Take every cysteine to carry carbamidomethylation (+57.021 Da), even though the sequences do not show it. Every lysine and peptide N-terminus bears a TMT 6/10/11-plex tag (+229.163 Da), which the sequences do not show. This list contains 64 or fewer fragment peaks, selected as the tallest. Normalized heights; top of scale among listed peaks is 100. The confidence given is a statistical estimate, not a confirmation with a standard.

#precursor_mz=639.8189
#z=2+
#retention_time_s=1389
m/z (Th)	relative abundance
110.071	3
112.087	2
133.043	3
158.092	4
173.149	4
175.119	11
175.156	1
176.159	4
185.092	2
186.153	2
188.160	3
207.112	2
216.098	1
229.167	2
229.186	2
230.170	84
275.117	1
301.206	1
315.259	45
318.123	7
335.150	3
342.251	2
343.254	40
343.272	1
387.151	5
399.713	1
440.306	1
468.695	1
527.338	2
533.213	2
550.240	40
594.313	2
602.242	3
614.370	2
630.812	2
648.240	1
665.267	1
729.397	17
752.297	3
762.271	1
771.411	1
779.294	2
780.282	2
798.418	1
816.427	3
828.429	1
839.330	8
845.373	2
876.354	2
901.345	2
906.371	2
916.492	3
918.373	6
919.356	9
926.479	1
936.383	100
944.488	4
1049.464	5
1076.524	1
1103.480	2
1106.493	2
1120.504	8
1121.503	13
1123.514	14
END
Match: IPSSDSQCR
Certainty: very high
Monoisotopic mass: 1277.6237 Da
Mass error: -0.3 ppm
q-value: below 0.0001
Taxon: Mus musculus
Observed mass: 1277.623 Da
Order not fixed by the main ion series: none
Fragment annotation: 175.119 = y1, 335.150 = y2, 550.240 = y4, 665.267 = y5, 752.297 = y6, 839.330 = y7, 936.383 = y8, 468.695 = y8^2, 343.254 = b1, 440.306 = b2, 527.338 = b3, 614.370 = b4, 729.397 = b5, 816.427 = b6, 944.488 = b7, 158.092 = y1-NH3, 318.123 = y2-NH3, 533.213 = y4-NH3, 648.240 = y5-NH3, 918.373 = y8-H2O, 919.356 = y8-NH3, 798.418 = b6-H2O, 926.479 = b7-H2O, 315.259 = a1, 916.492 = a7, 630.812 = precursor-H2O^2, 185.092 = internal PS, 216.098 = internal SQ, 387.151 = internal PSSD, 602.242 = internal PSSDSQ, 112.087 = imm R-NH3, 133.043 = imm C(cam), 230.170 = intact tag

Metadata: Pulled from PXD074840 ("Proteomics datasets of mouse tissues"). The sample material stems from Mus musculus. Sample conditions: strain: C57BL/6N; sex: male and female mixed in TMT set. Proteins were cut into peptides with trypsin. The fragmentation method was HCD, and the measurements were made on Orbitrap Exploris 240.